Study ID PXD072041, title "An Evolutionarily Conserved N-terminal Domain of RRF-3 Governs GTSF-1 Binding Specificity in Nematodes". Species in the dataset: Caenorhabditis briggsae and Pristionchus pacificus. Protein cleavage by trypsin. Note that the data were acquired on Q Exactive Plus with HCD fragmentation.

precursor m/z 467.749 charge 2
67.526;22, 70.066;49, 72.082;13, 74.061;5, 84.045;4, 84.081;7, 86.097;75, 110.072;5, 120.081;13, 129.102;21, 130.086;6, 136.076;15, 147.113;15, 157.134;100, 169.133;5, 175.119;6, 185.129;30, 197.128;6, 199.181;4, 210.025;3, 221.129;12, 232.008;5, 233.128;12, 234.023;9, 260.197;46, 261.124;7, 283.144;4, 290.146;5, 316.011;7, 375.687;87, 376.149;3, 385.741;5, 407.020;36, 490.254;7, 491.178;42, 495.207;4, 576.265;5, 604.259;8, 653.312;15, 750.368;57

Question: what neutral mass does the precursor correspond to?
933.483 Da, found by subtracting 1.00728 from the m/z and multiplying the difference by 2.

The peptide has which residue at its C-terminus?
It is lysine (K).

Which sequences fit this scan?
ALPYDDIK
Chance of being right: 0.99

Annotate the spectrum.
70.066 -> immonium P; 84.081 -> immonium K-NH3; 86.097 -> immonium L/I; 129.102 -> y1-H2O; 130.086 -> y1-NH3; 136.076 -> immonium Y; 147.113 -> y1; 157.134 -> a2; 185.129 -> b2; 233.128 -> internal PY-CO; 260.197 -> y2; 261.124 -> internal PY; 375.687 -> y6^2; 376.149 -> internal PYD; 490.254 -> y4; 491.178 -> internal PYDD; 604.259 -> internal PYDDI; 653.312 -> y5; 750.368 -> y6

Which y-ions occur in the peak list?
y1, y2, y4, y5 and y6.

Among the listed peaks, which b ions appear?
b2.

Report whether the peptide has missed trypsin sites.
It has none.

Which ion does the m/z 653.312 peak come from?
m/z 653.312, ion y5, the last 5 residues (YDDIK), charge 1+.